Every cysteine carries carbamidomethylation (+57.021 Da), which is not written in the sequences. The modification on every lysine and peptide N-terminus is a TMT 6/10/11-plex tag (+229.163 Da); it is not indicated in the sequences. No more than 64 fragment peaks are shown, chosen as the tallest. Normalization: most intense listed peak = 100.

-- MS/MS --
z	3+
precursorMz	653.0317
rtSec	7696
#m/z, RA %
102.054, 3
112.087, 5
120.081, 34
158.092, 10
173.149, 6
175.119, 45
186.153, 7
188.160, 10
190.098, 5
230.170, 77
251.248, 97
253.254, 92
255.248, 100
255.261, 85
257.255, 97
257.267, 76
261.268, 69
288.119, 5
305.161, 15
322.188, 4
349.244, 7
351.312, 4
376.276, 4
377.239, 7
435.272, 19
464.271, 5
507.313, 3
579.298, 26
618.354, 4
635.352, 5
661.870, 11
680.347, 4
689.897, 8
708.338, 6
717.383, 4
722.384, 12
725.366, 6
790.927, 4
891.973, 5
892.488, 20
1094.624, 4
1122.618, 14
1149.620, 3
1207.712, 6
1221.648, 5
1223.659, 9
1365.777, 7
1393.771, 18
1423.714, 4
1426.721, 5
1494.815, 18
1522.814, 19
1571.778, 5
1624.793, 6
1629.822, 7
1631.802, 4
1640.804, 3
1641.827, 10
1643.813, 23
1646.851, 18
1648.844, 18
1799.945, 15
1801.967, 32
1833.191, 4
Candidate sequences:
1. FSDEKGISAELFR [confident, 99%]
Modified residues: only the fixed ones
Elemental formula: C83[13C]8H143N19[15N]2O26
Precursor error: +0.5 ppm
Intensity explained: 33%
Bond coverage: 12 of 12
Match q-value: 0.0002
Precursor neutral mass: 1956.073 Da
Residues whose order the peaks leave open: none
Peaks accounted for: 102.054 imm(E), 112.087 imm(R-NH3), 120.081 imm(F), 158.092 y1-NH3, 175.119 y1, 230.170 intact tag, 288.119 internal SAE, 305.161 y2-NH3, 322.188 y2, 349.244 a1, 377.239 b1, 435.272 y3, 464.271 b2, 579.298 b3, 618.354 b7^2, 635.352 y5, 661.870 b8^2, 680.347 a4, 689.897 y10^2, 708.338 b4, 722.384 y6, 790.927 y12^2, 892.488 y8, 1094.624 a6, 1122.618 b6, 1365.777 a9, 1393.771 b9, 1494.815 a10, 1522.814 b10

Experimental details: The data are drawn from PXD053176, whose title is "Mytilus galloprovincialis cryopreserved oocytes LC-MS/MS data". The material is from Mytilus galloprovincialis. Protease used: trypsin. Instrument of acquisition: LTQ Orbitrap Elite.